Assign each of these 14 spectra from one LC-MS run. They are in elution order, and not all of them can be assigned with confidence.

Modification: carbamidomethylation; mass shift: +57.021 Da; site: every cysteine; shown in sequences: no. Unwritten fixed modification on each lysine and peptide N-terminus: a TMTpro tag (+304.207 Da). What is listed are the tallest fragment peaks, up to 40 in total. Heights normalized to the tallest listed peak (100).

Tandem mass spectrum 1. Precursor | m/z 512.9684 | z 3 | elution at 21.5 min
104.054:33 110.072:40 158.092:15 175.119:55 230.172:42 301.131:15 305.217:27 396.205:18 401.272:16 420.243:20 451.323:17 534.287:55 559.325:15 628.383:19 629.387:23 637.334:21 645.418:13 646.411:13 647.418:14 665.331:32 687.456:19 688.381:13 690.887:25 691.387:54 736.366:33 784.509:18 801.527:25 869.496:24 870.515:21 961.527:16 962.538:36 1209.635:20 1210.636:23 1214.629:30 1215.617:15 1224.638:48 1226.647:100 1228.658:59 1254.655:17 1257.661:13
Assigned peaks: 175.119 y1+ +R; 801.527 y4+ +PPK; 401.272 y4++; 559.325 y7++ +NMA; 420.243 b1+ +D; 534.287 b2+ +N; 665.331 b3+ +M; 736.366 b4+ +A; 158.092 y1-NH3+; 687.456 y3-NH3+; 784.509 y4-NH3+; 637.334 a3+; 104.054 M immonium; 305.217 whole tag
Proposed peptide: DNMAPPKR
Reliability: likely

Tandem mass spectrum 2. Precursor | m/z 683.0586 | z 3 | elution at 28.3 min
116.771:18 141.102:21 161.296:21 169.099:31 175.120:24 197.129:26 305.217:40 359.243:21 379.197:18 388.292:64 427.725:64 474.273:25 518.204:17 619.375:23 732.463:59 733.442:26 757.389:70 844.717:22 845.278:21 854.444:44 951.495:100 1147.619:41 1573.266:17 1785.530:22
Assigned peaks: -
Proposed peptide: unknown

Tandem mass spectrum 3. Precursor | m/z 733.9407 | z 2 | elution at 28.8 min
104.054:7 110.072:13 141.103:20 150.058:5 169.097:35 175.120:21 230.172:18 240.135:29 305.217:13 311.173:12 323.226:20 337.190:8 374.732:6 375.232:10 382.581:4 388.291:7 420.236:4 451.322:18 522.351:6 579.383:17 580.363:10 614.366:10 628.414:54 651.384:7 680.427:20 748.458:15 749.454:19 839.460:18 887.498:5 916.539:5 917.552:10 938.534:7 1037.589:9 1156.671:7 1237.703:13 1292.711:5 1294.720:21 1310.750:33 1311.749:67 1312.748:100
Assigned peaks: -
Proposed peptide: no confident match

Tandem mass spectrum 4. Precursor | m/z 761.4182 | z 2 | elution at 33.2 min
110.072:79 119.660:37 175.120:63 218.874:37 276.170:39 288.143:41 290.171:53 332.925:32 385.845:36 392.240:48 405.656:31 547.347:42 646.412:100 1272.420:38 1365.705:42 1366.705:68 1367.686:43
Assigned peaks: -
Proposed peptide: unknown

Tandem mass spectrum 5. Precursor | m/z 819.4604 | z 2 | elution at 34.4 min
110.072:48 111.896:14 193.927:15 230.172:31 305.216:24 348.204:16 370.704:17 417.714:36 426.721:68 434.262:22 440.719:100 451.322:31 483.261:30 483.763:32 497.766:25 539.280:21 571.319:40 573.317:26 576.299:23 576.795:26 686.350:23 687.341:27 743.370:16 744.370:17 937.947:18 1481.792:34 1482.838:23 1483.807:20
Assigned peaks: -
Proposed peptide: not identified

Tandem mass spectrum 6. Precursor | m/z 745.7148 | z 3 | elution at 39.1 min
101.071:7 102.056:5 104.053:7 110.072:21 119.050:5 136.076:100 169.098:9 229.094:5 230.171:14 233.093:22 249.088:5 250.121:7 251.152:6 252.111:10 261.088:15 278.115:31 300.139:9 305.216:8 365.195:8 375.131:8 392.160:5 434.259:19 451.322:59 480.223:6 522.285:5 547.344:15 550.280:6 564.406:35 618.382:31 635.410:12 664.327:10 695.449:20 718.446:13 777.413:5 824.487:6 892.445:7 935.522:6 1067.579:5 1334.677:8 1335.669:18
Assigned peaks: -
Proposed peptide: no peptide assigned

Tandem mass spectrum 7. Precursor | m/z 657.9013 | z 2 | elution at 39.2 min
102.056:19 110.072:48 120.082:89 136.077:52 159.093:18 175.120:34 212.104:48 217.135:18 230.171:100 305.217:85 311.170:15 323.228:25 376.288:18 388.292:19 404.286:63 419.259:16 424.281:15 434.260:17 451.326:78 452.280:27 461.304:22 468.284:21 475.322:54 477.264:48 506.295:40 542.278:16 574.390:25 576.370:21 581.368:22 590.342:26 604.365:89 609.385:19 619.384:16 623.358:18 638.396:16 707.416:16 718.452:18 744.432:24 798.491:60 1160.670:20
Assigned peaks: -
Proposed peptide: not identified

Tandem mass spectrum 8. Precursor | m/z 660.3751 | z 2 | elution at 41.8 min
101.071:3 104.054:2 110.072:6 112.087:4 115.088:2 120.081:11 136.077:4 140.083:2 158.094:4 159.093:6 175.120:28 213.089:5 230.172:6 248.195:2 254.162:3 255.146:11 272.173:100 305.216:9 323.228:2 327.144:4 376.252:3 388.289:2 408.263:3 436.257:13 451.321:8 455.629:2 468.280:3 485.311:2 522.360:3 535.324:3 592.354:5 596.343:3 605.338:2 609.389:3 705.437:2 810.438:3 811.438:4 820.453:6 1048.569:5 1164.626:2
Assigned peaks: 175.120 y1+ +R; 272.173 y2+ +P; 436.257 b1+ +M; 535.324 b2+ +V; 592.354 b3+ +G; 705.437 b4+ +L; 820.453 b5+ +D; 1048.569 b7+ +ID; 158.094 y1-NH3+; 254.162 y2-H2O+; 255.146 y2-NH3+; 408.263 a1+; 213.089 int DP; 104.054 M immonium; 112.087 R-NH3 immonium; 305.216 whole tag
Proposed peptide: MVGLDIDPR
Reliability: probable

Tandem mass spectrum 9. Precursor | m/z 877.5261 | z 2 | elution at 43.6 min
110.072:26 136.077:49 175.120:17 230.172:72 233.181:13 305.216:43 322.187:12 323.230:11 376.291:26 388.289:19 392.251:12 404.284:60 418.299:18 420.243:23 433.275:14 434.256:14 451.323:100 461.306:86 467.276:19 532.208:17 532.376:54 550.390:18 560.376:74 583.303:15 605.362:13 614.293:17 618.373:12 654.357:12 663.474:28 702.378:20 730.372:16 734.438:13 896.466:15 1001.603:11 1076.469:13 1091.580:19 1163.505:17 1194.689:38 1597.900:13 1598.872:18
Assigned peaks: 451.323 y1+ +K; 550.390 y2+ +V; 663.474 y3+ +L; 1194.689 y8+; 404.284 b1+ +V; 461.306 b2+ +G; 560.376 b3+ +V; 1091.580 b8+; 376.291 a1+; 532.376 a3+; 532.208 int PSTMD; 305.216 whole tag
Proposed peptide: VGVPSTMDLVK
Reliability: probable

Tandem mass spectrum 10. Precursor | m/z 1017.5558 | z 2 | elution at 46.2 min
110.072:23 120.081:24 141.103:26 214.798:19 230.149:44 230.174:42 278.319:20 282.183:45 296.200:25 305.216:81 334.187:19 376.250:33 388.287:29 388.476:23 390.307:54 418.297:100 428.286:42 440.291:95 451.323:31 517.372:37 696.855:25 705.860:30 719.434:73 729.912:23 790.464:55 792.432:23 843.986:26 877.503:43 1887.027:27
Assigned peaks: -
Proposed peptide: no reliable match

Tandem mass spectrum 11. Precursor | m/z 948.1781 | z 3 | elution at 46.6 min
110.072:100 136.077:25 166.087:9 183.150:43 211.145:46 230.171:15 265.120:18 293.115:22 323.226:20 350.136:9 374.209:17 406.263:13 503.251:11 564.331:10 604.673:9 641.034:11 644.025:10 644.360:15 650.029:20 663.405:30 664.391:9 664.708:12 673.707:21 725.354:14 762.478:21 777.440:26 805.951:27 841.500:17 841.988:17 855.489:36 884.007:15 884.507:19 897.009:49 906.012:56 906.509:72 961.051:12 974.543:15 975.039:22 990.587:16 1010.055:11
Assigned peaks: -
Proposed peptide: unidentified

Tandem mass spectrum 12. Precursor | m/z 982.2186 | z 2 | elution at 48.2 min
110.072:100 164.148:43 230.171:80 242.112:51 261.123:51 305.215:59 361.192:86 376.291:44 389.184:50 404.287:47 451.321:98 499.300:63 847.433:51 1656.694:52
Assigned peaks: -
Proposed peptide: none found

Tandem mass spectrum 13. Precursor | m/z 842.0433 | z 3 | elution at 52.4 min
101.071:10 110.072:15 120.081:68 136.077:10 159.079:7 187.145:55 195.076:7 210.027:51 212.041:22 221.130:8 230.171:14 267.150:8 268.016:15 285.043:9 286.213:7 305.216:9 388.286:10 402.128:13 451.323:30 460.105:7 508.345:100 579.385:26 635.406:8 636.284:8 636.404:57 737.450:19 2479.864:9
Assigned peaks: -
Proposed peptide: unknown

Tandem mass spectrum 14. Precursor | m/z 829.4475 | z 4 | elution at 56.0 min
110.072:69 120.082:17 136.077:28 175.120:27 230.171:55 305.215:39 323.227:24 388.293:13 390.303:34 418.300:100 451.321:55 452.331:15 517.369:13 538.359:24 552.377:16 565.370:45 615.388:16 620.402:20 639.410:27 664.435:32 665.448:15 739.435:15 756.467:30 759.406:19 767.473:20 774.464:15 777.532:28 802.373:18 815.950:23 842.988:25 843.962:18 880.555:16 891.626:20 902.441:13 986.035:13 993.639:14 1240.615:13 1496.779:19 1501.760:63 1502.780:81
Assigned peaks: -
Proposed peptide: no confident match

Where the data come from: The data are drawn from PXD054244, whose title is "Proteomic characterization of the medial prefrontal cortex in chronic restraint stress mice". Organism of origin: Mus musculus. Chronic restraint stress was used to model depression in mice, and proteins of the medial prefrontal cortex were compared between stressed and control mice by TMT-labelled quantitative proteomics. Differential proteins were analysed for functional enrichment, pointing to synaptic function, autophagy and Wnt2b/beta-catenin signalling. Experimental condition: material: medial prefrontal cortex. Peptides were generated by digestion with trypsin. The experiment used Orbitrap Fusion Lumos as its mass spectrometer.